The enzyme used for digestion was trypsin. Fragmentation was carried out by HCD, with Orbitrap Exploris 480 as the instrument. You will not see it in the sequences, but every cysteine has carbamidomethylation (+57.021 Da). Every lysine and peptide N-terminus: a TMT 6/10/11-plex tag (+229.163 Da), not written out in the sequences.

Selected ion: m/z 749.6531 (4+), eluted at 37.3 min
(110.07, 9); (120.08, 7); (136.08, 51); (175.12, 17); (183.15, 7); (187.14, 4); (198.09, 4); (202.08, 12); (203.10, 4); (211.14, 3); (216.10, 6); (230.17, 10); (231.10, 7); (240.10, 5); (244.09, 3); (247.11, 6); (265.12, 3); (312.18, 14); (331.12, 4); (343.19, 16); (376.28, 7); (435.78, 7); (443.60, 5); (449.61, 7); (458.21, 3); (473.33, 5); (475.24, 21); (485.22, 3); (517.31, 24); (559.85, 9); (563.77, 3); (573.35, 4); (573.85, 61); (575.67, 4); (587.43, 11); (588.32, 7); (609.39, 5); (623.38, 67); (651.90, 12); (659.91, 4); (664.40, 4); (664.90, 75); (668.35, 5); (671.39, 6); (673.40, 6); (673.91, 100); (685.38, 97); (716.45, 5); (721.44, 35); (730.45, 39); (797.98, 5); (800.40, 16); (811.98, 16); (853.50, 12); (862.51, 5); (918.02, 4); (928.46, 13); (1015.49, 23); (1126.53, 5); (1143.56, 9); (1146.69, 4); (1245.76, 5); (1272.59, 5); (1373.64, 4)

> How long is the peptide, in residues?
Its length is 21 residues.

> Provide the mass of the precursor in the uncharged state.
The calculation (m/z − 1.00728) × 4 returns 2994.583 Da.

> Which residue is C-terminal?
Arginine, i.e. R.

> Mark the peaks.
110.07 = imm. H, 136.08 = imm. Y, 175.12 = y1, 183.15 = PI-CO internal, 198.09 = QS-H2O internal, 203.10 = TE-CO internal, 211.14 = PI internal, 216.10 = QS internal, 230.17 = tag ion, 231.10 = TE internal, 244.09 = QD internal, 247.11 = YT-H2O internal, 265.12 = YT internal, 312.18 = y2, 331.12 = SQD internal, 343.19 = y5++, 435.78 = b4++, 458.21 = y3-NH3, 475.24 = y3, 517.31 = b5++, 563.77 = y9-NH3++, 573.85 = b6++, 587.43 = b1, 588.32 = y4, 623.38 = b7++, 664.90 = b8-H2O++, 668.35 = y5-NH3, 673.91 = b8++, 685.38 = y5, 721.44 = b9-H2O++, 730.45 = b9++, 800.40 = y6, 811.98 = b10++, 853.50 = b11-H2O++, 862.51 = b11++, 918.02 = b12-H2O++, 928.46 = y7, 1015.49 = y8, 1126.53 = y9-NH3, 1143.56 = y9, 1146.69 = b6, 1245.76 = b7, 1272.59 = y10, 1373.64 = y11

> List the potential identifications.
KPGEYLVTLYTEQSQDPIYHR - secure

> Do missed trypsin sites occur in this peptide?
Zero.